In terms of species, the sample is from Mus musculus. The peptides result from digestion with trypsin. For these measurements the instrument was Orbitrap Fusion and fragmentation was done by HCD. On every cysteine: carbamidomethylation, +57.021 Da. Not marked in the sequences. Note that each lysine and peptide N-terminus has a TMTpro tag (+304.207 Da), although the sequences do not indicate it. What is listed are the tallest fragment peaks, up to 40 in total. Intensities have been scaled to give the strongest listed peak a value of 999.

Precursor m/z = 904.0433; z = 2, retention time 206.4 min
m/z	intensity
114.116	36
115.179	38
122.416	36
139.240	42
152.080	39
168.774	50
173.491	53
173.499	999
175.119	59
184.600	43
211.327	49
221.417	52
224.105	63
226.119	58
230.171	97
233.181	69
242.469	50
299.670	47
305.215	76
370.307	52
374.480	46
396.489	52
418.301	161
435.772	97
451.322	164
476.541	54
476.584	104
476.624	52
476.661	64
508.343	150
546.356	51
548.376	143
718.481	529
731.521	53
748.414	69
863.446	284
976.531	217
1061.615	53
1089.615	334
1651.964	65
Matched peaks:
305.215  whole tag
418.301  b(1)
451.322  y(1)
508.343  y(2)
546.356  b(2)
718.481  y(4)
748.414  b(4)
863.446  b(5)
976.531  b(6)
1061.615  a(7)
1089.615  b(7)
Possible peptides:
1. LQSDDILPLGK - 99%
Modified residues: only the fixed ones
Molecular formula: C69[13C]14H141N15[15N]4O24
Mass error: -1.5 ppm
Matched intensity: 44%
Bonds covered: 8 of 10
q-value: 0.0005
Order not fixed by the main ion series: S3-D4, P8-L9